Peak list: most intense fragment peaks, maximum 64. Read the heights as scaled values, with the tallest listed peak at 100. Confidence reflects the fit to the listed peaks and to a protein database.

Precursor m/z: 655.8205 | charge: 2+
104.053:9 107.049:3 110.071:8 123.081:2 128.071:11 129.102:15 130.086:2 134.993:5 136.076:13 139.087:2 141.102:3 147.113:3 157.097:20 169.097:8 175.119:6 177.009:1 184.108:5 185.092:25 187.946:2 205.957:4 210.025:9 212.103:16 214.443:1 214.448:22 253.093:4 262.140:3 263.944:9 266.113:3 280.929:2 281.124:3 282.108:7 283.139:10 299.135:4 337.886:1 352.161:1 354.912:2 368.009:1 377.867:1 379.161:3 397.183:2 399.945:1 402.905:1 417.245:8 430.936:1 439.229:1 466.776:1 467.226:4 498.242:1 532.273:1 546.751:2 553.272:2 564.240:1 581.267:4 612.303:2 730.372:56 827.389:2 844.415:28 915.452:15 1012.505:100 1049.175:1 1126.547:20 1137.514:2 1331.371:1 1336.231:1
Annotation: [(175.119, "y(1)"), (417.245, "y(3)"), (532.273, "y(4)"), (730.372, "y(6)"), (844.415, "y(7)"), (915.452, "y(8)"), (1012.505, "y(9)"), (1126.547, "y(10)"), (612.303, "y(11)++"), (185.092, "b(2)"), (299.135, "b(3)"), (467.226, "b(5)"), (581.267, "b(6)"), (827.389, "y(7)-NH3"), (498.242, "y(9)-NH3++"), (281.124, "b(3)-H2O"), (282.108, "b(3)-NH3"), (379.161, "b(4)-NH3"), (564.240, "b(6)-NH3"), (157.097, "a(2)"), (439.229, "a(5)"), (553.272, "a(6)"), (141.102, "internal-PA-CO"), (169.097, "internal-PA"), (184.108, "internal-PN-CO"), (212.103, "internal-PN"), (283.139, "internal-NPA"), (397.183, "internal-NPAN")]
Assignment: SPNPANPTDLER
Chance of being right: 0.99
Alternatives: -
Formula: C54H87N17O21; Mass error: +0.2 ppm; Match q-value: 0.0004; From protein: NAD(P)H-quinone oxidoreductase subunit K 1 (ndhK1, P19050); Species: Synechocystis sp.; Residues the ladder does not order: P7-T8, L10-E11

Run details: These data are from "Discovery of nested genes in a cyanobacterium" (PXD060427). Taxon: Synechocystis sp. PCC 6803. Conditions of this sample: strain: PCC 6803 wild type; material: cells; genotype: wild type carrying rhamnose-inducible FLAG-tagged protein plasmid; medium: CD medium, high-density cultivation; time: 24 h after rhamnose induction; extract: anti-FLAG co-immunoprecipitation eluate. Protease for the digest: trypsin. The instrument used was Q Exactive HF. Where isotope peaks gave a fragment's charge, it was converted to its singly charged m/z.